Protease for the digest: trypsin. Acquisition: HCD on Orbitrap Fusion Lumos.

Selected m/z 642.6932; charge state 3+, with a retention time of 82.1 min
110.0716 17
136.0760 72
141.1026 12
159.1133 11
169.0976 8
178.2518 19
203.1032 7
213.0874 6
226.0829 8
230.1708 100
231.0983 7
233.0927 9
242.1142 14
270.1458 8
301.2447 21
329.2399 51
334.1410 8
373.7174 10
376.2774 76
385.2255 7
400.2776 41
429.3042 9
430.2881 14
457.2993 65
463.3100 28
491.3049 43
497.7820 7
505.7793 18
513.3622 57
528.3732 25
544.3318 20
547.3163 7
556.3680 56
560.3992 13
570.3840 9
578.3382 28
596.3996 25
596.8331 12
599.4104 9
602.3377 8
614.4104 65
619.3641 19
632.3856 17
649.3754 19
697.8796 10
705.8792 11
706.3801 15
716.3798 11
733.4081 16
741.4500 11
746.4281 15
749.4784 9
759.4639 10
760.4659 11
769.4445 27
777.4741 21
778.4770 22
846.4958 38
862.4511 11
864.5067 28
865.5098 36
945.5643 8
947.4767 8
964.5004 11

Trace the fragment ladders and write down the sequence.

From precursor m/z 642.6932 and charge 3+, the neutral mass comes to 1925.058 Da.

From a start of water plus a proton (19.018), the y ions read from the C-terminal end:
y1 376.2774: +357.2596 = K(+229.16)
y2 491.3049: +115.0275 = D
y3 619.3641: +128.0592 = Q
y4 733.4081: +114.0440 = N
y5 862.4511: +129.0430 = E
Last y -> MH+ (whole peptide): 1063.61 = a gap, not read here

b ions, from the N-terminus, starting at a proton (1.007):
b1 329.2399: +328.2326 = V with the terminal +229.16
b2 400.2776: +71.0377 = A
b3 513.3622: +113.0846 = L/I
b4 614.4104: +101.0482 = T
b5 777.4741: +163.0637 = Y
b6 864.5067: +87.0326 = S

Across the two ladders, b 864.5067 to the complement of y 862.4511: 200.11 = possibly L/I + S, or T + V (order not shown)

Putting the steps together: (tmt)-VALTYS[200.11]ENQDK(tmt). This is not a full sequence. Any L could be I.

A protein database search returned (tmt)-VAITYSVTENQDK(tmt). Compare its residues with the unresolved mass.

200.11 Da is VT, whose residues add up to 200.116.
Whole peptide: calculated 1925.051 Da, measured 1925.058.

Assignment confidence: confident, 99%
Annotation: tag ion = 230.17; y1 = 376.28; Imm-Y = 136.08; b4 = 614.41; b3 = 513.36; b1 = 329.24; y2 = 491.30; b2 = 400.28; b6-H2O = 846.50; b6 = 864.51; b4-H2O = 596.40; a1 = 301.24; b5 = 777.47; y3 = 619.36; y4 = 733.41; y5 = 862.45; y4-NH3 = 716.38; b5-H2O = 759.46; a5 = 749.48; y3-NH3 = 602.34; b7-H2O = 945.56; internal TE-CO = 203.10; internal TE = 231.10; internal TE-H2O = 213.09